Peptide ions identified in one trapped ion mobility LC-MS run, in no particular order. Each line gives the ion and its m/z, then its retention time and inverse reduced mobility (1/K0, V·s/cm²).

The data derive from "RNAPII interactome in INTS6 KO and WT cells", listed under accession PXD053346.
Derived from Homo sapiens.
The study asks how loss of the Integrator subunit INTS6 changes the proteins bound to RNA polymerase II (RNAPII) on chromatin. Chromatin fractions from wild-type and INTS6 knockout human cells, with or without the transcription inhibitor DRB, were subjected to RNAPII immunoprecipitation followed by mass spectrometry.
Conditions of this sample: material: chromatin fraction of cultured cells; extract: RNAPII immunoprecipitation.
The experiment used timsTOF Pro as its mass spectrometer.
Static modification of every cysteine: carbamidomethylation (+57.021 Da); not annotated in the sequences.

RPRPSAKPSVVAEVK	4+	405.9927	8.4	0.761
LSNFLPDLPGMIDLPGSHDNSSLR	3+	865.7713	41.8	1.001
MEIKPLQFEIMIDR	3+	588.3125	36.5	0.879
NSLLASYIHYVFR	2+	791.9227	41.0	1.095
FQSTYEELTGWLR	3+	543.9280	38.6	0.824
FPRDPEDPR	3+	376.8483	11.4	0.701
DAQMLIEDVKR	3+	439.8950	22.3	0.741
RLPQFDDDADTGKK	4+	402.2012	13.2	0.719
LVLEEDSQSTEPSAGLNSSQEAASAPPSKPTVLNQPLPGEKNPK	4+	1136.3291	24.6	1.164
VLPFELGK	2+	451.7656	29.5	0.786
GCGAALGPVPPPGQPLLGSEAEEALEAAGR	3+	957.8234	39.5	1.025
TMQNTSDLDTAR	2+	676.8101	11.7	0.916
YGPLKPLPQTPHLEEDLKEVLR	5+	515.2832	30.9	0.829
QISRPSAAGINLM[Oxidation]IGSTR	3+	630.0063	22.9	0.827
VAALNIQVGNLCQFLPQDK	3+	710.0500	40.9	0.855
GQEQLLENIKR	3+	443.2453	18.2	0.745
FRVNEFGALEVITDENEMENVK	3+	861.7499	36.1	0.935
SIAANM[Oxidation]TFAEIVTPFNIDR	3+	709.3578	41.3	0.938
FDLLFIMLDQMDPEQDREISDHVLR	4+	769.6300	42.8	0.987
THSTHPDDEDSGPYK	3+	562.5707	6.0	0.768
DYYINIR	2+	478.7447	24.2	0.848
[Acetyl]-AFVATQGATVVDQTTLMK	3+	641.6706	39.4	0.900
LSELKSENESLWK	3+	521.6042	19.9	0.775
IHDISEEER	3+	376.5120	8.4	0.665
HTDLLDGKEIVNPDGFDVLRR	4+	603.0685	29.4	0.859
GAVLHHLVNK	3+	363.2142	9.0	0.701
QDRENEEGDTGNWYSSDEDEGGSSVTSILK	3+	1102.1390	27.8	1.025
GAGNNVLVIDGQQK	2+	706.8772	18.9	0.953
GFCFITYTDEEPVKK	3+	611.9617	27.6	0.842
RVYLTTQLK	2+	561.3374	15.7	0.876
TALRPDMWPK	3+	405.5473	20.7	0.778
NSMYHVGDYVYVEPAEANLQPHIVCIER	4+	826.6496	31.1	1.030
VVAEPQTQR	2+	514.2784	7.9	0.803
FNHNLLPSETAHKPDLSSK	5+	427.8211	15.9	0.779
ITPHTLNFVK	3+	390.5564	19.0	0.745
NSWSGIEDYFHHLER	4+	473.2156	32.6	0.766
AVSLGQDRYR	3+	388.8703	11.8	0.701
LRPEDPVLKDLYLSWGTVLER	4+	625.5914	42.1	0.816
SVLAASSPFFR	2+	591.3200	30.5	0.923
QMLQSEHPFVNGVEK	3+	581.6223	18.7	0.916
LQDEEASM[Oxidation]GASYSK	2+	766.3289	10.2	0.956
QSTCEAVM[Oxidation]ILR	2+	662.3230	21.2	0.916
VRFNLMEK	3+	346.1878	19.0	0.688
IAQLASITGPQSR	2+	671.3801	21.4	0.943
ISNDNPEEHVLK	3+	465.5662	12.8	0.757
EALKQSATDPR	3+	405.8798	6.9	0.738
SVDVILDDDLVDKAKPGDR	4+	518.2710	26.0	0.839
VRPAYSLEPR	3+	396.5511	14.4	0.706
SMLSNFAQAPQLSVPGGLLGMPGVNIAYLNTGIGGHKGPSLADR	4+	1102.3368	42.6	1.129
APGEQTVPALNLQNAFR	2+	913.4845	33.0	1.085
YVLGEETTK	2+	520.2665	14.5	0.823
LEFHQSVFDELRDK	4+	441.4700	26.0	0.755
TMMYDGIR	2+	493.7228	19.1	0.852
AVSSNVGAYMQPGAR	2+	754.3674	19.1	0.974
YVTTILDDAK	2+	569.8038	23.1	0.891